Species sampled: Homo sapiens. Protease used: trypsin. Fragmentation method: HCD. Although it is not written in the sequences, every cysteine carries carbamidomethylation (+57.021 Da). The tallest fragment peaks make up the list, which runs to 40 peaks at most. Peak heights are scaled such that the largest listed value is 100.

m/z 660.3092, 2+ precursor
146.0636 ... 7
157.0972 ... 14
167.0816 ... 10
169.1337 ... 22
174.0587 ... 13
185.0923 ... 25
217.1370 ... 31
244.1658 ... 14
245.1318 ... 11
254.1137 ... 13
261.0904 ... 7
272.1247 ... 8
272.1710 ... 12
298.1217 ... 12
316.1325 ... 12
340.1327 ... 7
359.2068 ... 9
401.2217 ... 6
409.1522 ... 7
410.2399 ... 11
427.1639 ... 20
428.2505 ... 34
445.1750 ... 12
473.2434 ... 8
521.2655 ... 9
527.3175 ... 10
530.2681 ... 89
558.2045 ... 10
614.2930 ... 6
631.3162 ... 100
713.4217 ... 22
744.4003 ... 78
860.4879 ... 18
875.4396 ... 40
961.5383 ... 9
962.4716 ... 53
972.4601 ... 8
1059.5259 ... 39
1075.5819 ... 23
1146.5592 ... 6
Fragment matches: y6 631.3162, y5 530.2681, y7 744.4003, y9 962.4716, y8 875.4396, y10 1059.5259, internal ML-CO 217.1370, internal SP 185.0923, b4-H2O 427.1639, internal SP-CO 157.0972, internal SPS-H2O 254.1137, b1 174.0587, b4 445.1750, internal PSM 316.1325, internal PSM-H2O 298.1217, y2 272.1710, internal ML 245.1318, internal SP-H2O 167.0816, b5-H2O 558.2045, y3 359.2068, y10-H2O²⁺ 521.2655, y4 473.2434, internal SPS 272.1247, a1 146.0636, b3-H2O 340.1327, b2 261.0904, y11 1146.5592, y6-NH3 614.2930
ID: (ac)-MSPSMLTGNSPR - secure
Calculated monoisotopic mass: 1318.6010 Da
Precursor error: +2.2 ppm
Backbone bonds with an ion: 10 of 11
Taxon: Homo sapiens
Precursor neutral mass: 1318.604 Da